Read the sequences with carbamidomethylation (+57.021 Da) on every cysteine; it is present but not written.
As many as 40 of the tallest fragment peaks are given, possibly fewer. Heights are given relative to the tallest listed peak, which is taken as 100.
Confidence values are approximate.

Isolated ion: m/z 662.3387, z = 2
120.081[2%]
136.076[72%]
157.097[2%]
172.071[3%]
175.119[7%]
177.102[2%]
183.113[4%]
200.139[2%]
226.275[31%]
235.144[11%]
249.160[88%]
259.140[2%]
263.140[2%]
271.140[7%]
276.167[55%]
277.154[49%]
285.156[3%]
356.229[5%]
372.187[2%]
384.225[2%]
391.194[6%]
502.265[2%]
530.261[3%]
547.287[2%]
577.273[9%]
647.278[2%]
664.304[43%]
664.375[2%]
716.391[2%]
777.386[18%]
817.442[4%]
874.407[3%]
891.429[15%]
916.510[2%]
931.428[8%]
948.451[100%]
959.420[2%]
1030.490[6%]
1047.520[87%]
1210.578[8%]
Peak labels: 136.076 is immonium Y; 157.097 is internal-VG; 172.071 is internal-GN; 175.119 is y1; 235.144 is internal-YV-CO; 249.160 is a2; 259.140 is b2-H2O; 263.140 is internal-YV; 271.140 is internal-VGN; 276.167 is y2; 277.154 is b2; 285.156 is internal-GNL; 372.187 is internal-GNLS; 384.225 is internal-VGNL; 391.194 is y3; 530.261 is b5-NH3; 547.287 is b5; 577.273 is y4; 647.278 is y5-NH3; 664.304 is y5; 777.386 is y6; 874.407 is y7-NH3; 891.429 is y7; 931.428 is y8-NH3; 948.451 is y8; 1030.490 is b9-H2O; 1047.520 is y9; 1210.578 is y10
ID: LYVGNLSWDTR - very high
Molecular formula: C60H90N16O18 | Mass error: +0.7 ppm | Share of listed intensity explained: 91% | Backbone bonds with an ion: 10 of 10 | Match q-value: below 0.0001 | Protein match: RRM domain-containing protein (CHLRE_09g392350v5, A0A2K3DDE6) | Protein positions: 5-15 | Taxon: Chlamydomonas reinhardtii | Order not fixed by the main ion series: none

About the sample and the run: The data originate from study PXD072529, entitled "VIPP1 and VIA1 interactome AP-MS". The study covers Synechocystis sp. PCC 6803 and Chlamydomonas reinhardtii. Recorded for this sample: extract: co-immunoprecipitation eluate, in-gel trypsin digest. Enzymatic digestion was performed using trypsin. Fragmentation type: HCD.